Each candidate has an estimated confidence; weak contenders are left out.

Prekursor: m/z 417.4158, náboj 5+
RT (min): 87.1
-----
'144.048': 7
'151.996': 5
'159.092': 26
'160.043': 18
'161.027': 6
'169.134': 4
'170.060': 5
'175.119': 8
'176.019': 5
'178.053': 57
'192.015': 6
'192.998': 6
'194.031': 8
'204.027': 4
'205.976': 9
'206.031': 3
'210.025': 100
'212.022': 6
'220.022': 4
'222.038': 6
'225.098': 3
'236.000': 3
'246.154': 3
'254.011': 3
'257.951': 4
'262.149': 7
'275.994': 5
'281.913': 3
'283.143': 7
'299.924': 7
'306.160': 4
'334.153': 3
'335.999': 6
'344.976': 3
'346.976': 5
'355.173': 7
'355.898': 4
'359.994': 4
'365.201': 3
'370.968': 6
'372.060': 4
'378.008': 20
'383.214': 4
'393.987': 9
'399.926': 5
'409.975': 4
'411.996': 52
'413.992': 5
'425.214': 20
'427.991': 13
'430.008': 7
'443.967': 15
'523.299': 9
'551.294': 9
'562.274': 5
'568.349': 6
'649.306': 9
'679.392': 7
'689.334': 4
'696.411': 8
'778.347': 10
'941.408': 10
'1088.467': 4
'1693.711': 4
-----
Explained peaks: 159.092 immonium W; 175.119 y(1); 262.149 y(2); 425.214 y(3); 562.274 y(4); 649.306 y(5); 778.347 y(6); 941.408 y(7); 1088.467 y(8)
Candidate peptides:
  IQSRPVKWFYESHYSR (99%)
Modifications: none
Elemental formula: C97H139N27O25
Precursor error: -0.4 ppm
Protein: Chromosome passenger complex (CPC) protein INCENP N terminal (LtaPh_3539500, A0A640KUY9)
Observed mass: 2082.043 Da
Residues whose order the peaks leave open: I1-W8

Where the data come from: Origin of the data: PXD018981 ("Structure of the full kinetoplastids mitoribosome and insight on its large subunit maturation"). Species listed for the study: Leishmania tarentolae and Trypanosoma cruzi cruzi. The proteins had been digested by trypsin. Fragmentation: HCD; instrument: Q Exactive.